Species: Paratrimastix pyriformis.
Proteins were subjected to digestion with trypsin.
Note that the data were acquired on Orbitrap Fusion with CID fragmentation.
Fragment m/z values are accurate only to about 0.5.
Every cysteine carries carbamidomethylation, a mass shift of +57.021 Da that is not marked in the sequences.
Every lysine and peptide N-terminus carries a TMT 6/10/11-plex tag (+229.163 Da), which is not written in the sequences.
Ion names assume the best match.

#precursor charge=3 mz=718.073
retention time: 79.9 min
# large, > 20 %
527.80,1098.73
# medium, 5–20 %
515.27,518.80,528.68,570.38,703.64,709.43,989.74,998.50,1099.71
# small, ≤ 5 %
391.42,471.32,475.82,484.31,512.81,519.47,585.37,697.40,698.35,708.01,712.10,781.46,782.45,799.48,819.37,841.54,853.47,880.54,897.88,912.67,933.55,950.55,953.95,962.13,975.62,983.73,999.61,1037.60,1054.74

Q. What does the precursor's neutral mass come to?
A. 2151.197 Da, found by subtracting 1.00728 from the m/z and multiplying the difference by 3.

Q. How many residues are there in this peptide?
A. The peptide is 19 residues long.

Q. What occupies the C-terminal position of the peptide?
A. Arginine (R).

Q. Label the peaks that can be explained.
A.
471.32: b3
484.31: y9^2
515.27: y5
518.80: y10-H2O^2
527.80: y10^2
570.38: b4
698.35: b5
819.37: b14^2
841.54: y16^2
853.47: y8-NH3
912.67: b7
950.55: y9-NH3
953.95: b17^2
983.73: b8
989.74: b18^2
1037.60: y10-NH3
1098.73: b9
1099.71: b9 isotope

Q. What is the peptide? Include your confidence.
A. GALVQTLADSPAQRPTAAR [confident, 99%]

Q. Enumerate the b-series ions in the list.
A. b3, b4, b5, b7, b8, b9, b14, b17 and b18.

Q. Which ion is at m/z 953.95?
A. At m/z 953.95 the ion is b17^2, which denotes the first 17 residues (GALVQTLADSPAQRPTA), charge 2+.

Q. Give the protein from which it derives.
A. non-specific serine/threonine protein kinase (PAPYR_11233, A0ABQ8U487), residues 532 to 550.

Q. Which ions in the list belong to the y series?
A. y5, y9, y10 and y16.